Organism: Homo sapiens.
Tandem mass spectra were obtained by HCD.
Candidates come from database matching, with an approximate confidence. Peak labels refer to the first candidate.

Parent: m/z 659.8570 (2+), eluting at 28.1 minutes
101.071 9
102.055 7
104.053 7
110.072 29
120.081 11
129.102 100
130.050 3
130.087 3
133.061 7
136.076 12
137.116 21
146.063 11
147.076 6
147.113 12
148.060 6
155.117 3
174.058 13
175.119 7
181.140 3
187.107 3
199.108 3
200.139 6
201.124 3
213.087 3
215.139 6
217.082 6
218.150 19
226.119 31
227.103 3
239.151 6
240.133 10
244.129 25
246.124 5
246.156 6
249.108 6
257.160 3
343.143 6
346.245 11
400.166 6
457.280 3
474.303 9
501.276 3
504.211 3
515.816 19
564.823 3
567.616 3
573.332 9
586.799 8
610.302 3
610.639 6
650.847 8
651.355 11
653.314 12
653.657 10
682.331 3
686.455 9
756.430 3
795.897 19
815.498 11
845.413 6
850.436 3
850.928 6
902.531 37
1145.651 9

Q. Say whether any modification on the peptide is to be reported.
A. Yes, this peptide carries acetylation on the N-terminus.

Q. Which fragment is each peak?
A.
mz,ion
147.113,y1 +K
218.150,y2 +A
346.245,y3 +K
474.303,y4 +Q
686.455,y6 +LV
815.498,y7 +E
902.531,y8 +S
515.816,y9++ +K
1145.651,y10 +D
573.332,y10++
174.058,b1 +(ac)-M
504.211,b4 +DKS
845.413,b7 +ELV
586.799,b10++ +QKA
129.102,y1-H2O
130.087,y1-NH3
200.139,y2-H2O
201.124,y2-NH3
457.280,y4-NH3
146.063,a1
650.847,prec-H2O++
101.071,immonium Q
102.055,immonium E
104.053,immonium M

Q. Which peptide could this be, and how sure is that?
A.
#1 (ac)-MDKSELVQKAK (near certain, 99%)

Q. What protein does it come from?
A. 14-3-3 protein beta/alpha (YWHAB, P31946), residues 3 to 13.